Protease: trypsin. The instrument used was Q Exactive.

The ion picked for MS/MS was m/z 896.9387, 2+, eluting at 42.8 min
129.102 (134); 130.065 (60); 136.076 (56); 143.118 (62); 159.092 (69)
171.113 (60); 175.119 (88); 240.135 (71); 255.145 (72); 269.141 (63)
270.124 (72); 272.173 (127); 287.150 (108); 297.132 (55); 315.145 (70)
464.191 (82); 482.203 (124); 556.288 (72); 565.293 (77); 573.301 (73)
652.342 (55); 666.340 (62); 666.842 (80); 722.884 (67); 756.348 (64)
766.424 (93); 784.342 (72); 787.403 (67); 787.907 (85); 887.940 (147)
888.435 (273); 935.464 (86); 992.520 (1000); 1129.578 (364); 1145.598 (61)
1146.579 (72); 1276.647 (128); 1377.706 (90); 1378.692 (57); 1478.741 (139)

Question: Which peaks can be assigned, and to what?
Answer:
175.119,y1 +R
272.173,y2 +P
766.424,y6
992.520,y8 +PE
1129.578,y9 +H
565.293,y9++
1276.647,y10 +F
1377.706,y11 +T
1478.741,y12 +T
315.145,b2 +QW
255.145,y2-NH3
556.288,y9-H2O++
297.132,b2-H2O
784.342,b6-NH3
287.150,a2
887.940,parent-H2O++
888.435,parent-NH3++
136.076,immonium Y
159.092,immonium W

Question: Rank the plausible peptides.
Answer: QWTTFHPEFAYLPR 0.90

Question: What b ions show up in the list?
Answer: b2.

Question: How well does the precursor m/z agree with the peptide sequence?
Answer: Against the calculated m/z of 896.9439, the error is -5.8 ppm.

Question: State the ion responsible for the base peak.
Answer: Ion: y8. m/z: 992.520. Corresponds to the last 8 residues (PEFAYLPR), charge 1+.